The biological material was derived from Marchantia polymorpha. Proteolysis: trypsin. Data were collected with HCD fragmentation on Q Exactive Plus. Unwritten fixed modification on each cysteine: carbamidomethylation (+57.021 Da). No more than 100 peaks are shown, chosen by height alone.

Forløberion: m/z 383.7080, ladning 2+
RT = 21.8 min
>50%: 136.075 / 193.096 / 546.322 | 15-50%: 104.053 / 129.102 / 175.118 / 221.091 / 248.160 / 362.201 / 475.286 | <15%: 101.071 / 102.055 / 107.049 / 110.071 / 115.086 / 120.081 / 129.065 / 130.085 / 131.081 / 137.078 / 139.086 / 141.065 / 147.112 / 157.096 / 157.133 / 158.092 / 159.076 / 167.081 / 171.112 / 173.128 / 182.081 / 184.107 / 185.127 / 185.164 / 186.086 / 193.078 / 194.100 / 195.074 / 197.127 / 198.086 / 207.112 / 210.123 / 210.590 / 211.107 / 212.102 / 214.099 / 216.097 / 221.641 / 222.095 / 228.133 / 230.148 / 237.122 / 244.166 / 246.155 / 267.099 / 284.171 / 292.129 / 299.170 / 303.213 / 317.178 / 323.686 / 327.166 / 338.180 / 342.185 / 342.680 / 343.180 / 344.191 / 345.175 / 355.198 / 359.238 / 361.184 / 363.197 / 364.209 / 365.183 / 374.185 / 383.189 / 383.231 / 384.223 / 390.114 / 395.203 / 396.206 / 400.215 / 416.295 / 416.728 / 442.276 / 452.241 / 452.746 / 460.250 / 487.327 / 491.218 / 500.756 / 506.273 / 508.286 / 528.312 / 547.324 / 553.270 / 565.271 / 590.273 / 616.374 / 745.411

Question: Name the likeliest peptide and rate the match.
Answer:
1. GYAINTK | 0.99

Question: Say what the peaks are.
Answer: y1+ at 147.112, y2+ at 248.160, y3+ at 362.201, y4+ at 475.286, y5+ at 546.322, y6++ at 355.198, b2+ at 221.091, b3+ at 292.129, y1-H2O+ at 129.102, y1-NH3+ at 130.085, y2-H2O+ at 230.148, y3-H2O+ at 344.191, y3-NH3+ at 345.175, y5-H2O+ at 528.312, a2+ at 193.096, internal-AI-CO at 157.133, internal-AI at 185.127, internal-NT-H2O at 198.086, internal-NT at 216.097, internal-IN at 228.133, internal-AIN at 299.170, internal-AINT at 400.215, imm Y at 136.075, imm Y isotope at 137.078, a2+ isotope at 194.100, b2+ isotope at 222.095, y5+ isotope at 547.324

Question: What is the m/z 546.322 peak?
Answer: m/z 546.322: y5+, the last 5 residues (AINTK), charge 1+.

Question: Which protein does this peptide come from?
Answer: Dirigent protein (AXG93_406s1110, A0A176VBD4), residues 244 to 250 (other genes whose proteins hold it: 10).

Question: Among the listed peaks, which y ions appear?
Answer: y1, y2, y3, y4, y5 and y6.